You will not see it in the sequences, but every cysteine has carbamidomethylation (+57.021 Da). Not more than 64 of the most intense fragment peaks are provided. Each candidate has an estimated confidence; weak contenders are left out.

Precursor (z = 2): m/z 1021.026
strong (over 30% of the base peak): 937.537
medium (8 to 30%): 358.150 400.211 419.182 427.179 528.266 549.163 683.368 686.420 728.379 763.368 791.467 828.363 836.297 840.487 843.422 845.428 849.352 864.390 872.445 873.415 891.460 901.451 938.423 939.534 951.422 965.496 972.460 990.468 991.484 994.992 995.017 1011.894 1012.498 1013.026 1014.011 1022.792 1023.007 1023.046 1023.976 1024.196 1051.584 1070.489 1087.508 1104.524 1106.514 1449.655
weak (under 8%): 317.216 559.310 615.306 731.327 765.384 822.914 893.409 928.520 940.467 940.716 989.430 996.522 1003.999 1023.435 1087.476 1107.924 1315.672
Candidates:
* LQGTQSLDFNPGPQLQGLK (0.90)
Modified residues: none
Calculated mass: 2040.0640 Da
Intensity explained: 30%
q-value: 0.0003
Residues whose order the peaks leave open: L1-T4, Q5-S6, L7-D8, G12-P13, Q14-Q16, G17-K19
Ion assignments: y3 (317.216), y6 (686.420), y8 (840.487), y9 (937.537), y10 (1051.584), b4 (400.211), b6 (615.306), b8 (843.422), b10 (1104.524), y17-H2O++ (891.460), b9-H2O (972.460), b10-NH3 (1087.508)

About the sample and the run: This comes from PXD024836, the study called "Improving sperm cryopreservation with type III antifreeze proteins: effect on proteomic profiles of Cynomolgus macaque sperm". Sample details: organism: Macaca fascicularis; material: sperm. Digestion was done with trypsin. Measurements were performed with timsTOF Pro as the instrument.